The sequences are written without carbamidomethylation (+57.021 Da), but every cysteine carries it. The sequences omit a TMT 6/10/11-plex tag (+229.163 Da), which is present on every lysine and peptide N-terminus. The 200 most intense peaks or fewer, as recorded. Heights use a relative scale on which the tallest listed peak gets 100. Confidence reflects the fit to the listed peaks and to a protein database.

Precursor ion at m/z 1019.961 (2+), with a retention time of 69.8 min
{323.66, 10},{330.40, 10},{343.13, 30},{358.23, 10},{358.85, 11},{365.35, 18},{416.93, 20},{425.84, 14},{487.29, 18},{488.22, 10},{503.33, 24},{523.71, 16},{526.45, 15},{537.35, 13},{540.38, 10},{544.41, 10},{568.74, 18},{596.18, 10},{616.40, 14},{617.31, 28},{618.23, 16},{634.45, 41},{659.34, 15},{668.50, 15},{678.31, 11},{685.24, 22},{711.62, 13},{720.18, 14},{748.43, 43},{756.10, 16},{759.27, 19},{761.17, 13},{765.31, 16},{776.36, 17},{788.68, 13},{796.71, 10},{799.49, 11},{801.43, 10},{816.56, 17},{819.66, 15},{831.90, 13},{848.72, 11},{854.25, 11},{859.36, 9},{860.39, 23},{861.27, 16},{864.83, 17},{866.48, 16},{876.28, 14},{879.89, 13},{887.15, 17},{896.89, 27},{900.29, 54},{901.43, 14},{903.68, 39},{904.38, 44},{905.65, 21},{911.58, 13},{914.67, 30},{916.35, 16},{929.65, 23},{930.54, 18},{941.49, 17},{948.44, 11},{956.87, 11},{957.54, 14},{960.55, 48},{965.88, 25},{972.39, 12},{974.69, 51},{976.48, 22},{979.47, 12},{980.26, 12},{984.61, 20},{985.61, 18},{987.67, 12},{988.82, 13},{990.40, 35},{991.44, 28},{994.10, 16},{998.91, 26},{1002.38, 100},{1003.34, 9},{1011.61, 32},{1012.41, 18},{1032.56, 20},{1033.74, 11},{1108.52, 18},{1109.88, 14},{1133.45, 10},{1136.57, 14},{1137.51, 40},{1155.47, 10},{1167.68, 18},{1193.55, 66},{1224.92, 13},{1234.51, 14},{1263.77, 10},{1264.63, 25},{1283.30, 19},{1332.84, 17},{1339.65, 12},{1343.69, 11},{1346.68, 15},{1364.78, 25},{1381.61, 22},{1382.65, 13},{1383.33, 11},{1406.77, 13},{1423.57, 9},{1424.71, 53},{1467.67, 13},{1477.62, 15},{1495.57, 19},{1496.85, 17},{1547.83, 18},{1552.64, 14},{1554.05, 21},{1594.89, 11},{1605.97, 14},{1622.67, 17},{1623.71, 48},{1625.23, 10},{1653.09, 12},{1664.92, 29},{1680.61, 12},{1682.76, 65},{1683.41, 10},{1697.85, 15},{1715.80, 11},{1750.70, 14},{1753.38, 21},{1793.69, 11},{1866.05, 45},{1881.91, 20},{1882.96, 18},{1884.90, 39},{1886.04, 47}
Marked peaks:
* 365.35 = y8(2+)
* 816.56 = y9
* 903.68 = y10
* 1032.56 = y11
* 1263.77 = y13
* 1423.57 = y14
* 1552.64 = y15
* 358.23 = b1
* 487.29 = b2
* 616.40 = b3
* 776.36 = b4
* 1136.57 = b7
* 1381.61 = b10
* 1622.67 = b12
* 1750.70 = b14
* 343.13 = y4-NH3
* 759.27 = b4-NH3
* 990.40 = b6-NH3
* 1477.62 = b11-NH3
* 748.43 = a4
* 979.47 = a6
* 1108.52 = a7
* 991.44 = b6-NH3 iso1
* 1033.74 = y11 iso1
* 1382.65 = b10 iso1
Peptide call: QEECACESSALQGAGGR
Confidence: probable, 90%
Modifications: only the fixed ones
Chemical formula: C76[13C]4H132N25[15N]O32S2
Explained intensity: 17%
Bond coverage: 11 of 16
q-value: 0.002
Protein: Protrudin (Zfyve27, Q3TXX3)
Species: Mus musculus
Observed mass: 2037.907 Da

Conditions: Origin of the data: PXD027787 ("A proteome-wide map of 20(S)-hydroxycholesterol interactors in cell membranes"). Taxonomy: Mus musculus. The protease here was trypsin. Fragmentation was carried out by CID. Fragment masses are of low resolution, good to about 0.5 m/z.